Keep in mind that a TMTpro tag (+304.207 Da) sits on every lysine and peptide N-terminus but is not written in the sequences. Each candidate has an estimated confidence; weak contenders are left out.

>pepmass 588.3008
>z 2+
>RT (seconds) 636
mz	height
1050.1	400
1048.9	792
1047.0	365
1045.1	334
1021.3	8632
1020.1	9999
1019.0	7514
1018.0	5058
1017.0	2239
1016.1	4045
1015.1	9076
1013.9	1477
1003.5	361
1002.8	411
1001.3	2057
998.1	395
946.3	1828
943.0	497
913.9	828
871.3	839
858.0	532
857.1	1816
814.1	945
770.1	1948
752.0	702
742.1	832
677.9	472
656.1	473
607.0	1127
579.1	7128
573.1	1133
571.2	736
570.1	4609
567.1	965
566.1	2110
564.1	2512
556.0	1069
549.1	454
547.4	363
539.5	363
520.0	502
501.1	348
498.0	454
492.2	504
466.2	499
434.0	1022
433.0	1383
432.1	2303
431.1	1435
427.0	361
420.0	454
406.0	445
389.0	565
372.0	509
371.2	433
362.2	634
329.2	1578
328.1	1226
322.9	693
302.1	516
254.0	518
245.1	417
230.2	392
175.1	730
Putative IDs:
* GGTSYSGSR [0.90]
Chemical formula: C42[13C]7H79N13[15N]2O18
Error: -2.8 ppm
Explained intensity: 19%
Backbone bonds with an ion: 6 of 8
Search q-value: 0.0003
Assigned peaks: 389.0 [y4-NH3], 406.0 [y4], 492.2 [a3], 520.0 [b3], 579.1 [p-H2O++], 607.0 [b4], 656.1 [y6], 742.1 [a5], 752.0 [b5-H2O], 770.1 [b5], 814.1 [y8], 857.1 [b6], 858.0 [b6 13C], 1001.3 [b8]

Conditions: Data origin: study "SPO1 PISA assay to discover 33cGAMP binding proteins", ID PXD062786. The sample is from Bacillus phage SPO1. Sample details: material: phage-infected cell lysate; extract: soluble protein after heat treatment (PISA); multiplexed conditions: buffer control, 3′3′-cGAMP 200 µM, 3′3′-cGG 200 µM; heat gradient 48–58 °C. Proteins were cut into peptides with trypsin. The instrument in this experiment was Orbitrap Eclipse; ions were fragmented by CID. MS2 resolution: low (0.5 m/z tolerance).